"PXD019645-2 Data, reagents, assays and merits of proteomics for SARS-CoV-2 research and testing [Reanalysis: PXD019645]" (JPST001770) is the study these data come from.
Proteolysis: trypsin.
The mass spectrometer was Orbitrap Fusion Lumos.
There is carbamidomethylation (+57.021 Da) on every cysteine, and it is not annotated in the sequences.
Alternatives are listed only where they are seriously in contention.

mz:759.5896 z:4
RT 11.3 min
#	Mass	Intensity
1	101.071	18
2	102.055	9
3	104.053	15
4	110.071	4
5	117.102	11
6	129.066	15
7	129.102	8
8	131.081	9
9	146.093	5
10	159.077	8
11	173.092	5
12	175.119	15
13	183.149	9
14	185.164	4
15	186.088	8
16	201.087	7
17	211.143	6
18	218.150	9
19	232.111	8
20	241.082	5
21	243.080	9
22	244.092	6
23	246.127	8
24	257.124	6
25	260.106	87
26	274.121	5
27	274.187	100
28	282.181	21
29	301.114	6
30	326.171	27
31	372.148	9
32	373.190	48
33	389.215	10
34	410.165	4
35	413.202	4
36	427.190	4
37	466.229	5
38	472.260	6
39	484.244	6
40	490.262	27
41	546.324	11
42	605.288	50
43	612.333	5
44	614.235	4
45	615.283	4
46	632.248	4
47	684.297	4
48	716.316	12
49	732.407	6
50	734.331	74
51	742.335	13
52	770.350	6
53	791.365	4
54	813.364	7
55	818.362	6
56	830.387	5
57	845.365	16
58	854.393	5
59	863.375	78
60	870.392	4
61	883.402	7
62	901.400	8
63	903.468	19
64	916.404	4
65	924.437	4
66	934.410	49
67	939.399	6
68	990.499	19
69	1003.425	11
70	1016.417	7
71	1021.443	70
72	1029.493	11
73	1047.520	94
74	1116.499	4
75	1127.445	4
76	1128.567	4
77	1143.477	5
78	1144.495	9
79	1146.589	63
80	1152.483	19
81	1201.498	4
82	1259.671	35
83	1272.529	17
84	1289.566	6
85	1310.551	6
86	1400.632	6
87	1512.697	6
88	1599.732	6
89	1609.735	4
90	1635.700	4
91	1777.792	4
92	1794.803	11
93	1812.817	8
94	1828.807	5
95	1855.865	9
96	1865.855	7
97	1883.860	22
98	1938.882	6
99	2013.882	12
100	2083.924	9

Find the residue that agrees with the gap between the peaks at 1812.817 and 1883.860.
That is a gap of 71.043, so it matches alanine (A) (residue mass 71.037).

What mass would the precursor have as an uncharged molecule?
Result 3034.329 Da; calc: (m/z − 1.00728) × 4.

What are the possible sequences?
AGQDMGLEHGFEKPLDSAMSAEEDTDVR
Certainty: near certain, 99%

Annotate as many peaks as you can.
a2 = 101.071, imm(E) = 102.055, imm(M) = 104.053, imm(H) = 110.071, b2 = 129.066, int. SA-CO = 131.081, int. SA = 159.077, int. AE-CO = 173.092, y1 = 175.119, int. PL-CO = 183.149, int. GQ = 186.088, int. AE = 201.087, int. PL = 211.143, int. QD = 244.092, b3 = 257.124, y2 = 274.187, int. GQD = 301.114, int. PLD = 326.171, b4 = 372.148, y3 = 389.215, int. PLDS = 413.202, y4 = 490.262, y5 = 605.288, int. PLDSAM = 615.283, y6-H2O = 716.316, y6 = 734.331, y15 2+ = 818.362, y7-H2O = 845.365, b16-H2O 2+ = 854.393, y7 = 863.375, y8-H2O = 916.404, y8 = 934.410, b9 = 939.399, y9-H2O = 1003.425, y9 = 1021.443, b11 = 1143.477, y10 = 1152.483, b12 = 1272.529, y12 = 1310.551, b13 = 1400.632, b17-H2O = 1794.803, b17 = 1812.817, a18 = 1855.865, b18-H2O = 1865.855, b18 = 1883.860, b20-H2O = 2083.924

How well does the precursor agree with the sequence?
Calc. m/z 759.5894, error +0.3 ppm.

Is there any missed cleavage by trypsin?
The peptide contains none.

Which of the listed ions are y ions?
y1, y2, y3, y4, y5, y6, y7, y8, y9, y10, y12 and y15.